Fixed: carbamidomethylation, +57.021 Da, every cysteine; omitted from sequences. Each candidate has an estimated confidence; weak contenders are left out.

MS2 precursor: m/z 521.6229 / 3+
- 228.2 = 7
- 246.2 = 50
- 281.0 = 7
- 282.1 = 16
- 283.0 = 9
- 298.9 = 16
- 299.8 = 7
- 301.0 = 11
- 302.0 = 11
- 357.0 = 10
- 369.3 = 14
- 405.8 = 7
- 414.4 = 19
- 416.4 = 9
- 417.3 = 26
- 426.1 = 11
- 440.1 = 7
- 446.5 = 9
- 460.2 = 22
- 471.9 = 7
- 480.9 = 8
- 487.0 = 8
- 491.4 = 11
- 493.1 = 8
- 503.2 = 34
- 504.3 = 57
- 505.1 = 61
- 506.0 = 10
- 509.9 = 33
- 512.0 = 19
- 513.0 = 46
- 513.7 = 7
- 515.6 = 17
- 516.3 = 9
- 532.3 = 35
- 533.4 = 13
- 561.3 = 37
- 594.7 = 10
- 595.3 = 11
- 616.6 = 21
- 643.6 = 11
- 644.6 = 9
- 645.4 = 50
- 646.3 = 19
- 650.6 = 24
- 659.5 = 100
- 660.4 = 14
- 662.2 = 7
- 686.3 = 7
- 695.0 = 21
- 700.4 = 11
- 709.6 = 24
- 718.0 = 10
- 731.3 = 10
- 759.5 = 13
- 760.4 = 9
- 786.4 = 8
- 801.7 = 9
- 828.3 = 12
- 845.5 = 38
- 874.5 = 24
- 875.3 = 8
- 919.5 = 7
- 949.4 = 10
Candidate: RLVYLNDKGEEVK
Conf.: 0.99
Chemical formula: C69H115N19O22
Calculated monoisotopic mass: 1561.8464 Da
Protein's organism: Ceratopteris richardii
Neutral mass: 1561.847 Da
Order not fixed by the main ion series: R1-V3, V12-K13
Fragment annotation: 228.2 [y2-H2O] | 246.2 [y2] | 369.3 [b3] | 504.3 [y4] | 516.3 [y9²⁺] | 532.3 [b4] | 533.4 [b4 M+1] | 561.3 [y5] | 645.4 [b5] | 646.3 [b5 M+1] | 659.5 [b11²⁺] | 759.5 [b6] | 786.4 [y7-H2O] | 874.5 [b7]

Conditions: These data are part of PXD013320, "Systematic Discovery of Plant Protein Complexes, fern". The specimen is from Ceratopteris richardii. Sample conditions: run type: fraction series; material: frond extract; extract: native extract, size exclusion chromatography. For digestion, trypsin was used. Acquisition was done on Orbitrap Fusion. Expect fragment mass errors of up to 0.5 m/z.